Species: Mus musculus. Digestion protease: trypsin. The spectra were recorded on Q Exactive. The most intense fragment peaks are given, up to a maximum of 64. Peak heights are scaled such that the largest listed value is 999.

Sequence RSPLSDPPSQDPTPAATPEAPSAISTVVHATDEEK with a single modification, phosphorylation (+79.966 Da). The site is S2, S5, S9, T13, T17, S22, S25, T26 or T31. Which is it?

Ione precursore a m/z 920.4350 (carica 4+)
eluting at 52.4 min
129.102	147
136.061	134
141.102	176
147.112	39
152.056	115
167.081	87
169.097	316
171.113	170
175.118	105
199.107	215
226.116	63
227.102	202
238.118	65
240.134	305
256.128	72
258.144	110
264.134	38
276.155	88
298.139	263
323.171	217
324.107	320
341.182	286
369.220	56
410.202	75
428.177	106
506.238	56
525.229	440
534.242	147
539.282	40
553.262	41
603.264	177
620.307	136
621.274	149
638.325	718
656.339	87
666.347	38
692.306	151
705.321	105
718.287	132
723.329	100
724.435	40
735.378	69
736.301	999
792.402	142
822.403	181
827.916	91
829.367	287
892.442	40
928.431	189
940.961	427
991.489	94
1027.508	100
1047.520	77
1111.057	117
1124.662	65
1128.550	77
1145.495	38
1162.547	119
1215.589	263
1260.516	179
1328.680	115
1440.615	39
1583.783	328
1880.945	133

Position of the modification: S2. Written out: RS[Phospho]PLSDPPSQDPTPAATPEAPSAISTVVHATDEEK. Looking at b2 at 324.107 and b4 at 534.242, the match is with S2, not with S5. Fits S2, not S9: b2 at 324.107, b4 at 534.242 and b6 at 736.301. The signal assigned to b2 at 324.107, b6 at 736.301 and b11 at 1260.516 is compatible with S2 and not with T13.

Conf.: 98%
Assignments:
129.102 y1-H2O
141.102 internal PA-CO
147.112 y1
169.097 internal PA
171.113 internal PT-CO
199.107 internal PT
227.102 internal PE
238.118 internal APS-H2O
240.134 internal PAA
256.128 internal APS
258.144 y2-H2O
276.155 y2
298.139 internal PEA
324.107 b2
341.182 internal TPAA
410.202 internal PPSQ
428.177 internal PSQD
525.229 internal PPSQD
534.242 b4
539.282 internal PTPAAT
553.262 internal PEAPSA
603.264 b5-H2O
621.274 b5
638.325 b6-H3PO4
692.306 y6
718.287 b6-H2O
735.378 b7-H3PO4
736.301 b6
792.402 y15++
827.916 y16++
829.367 y7
892.442 y17++
928.431 y8
940.961 y18++
991.489 y19++
1027.508 y9
1047.520 b10-H3PO4
1111.057 y22++
1128.550 y10
1145.495 b10
1162.547 b11-H3PO4
1215.589 y11
1260.516 b11
1328.680 y12
1440.615 b13-H2O
1583.783 y15
1880.945 y18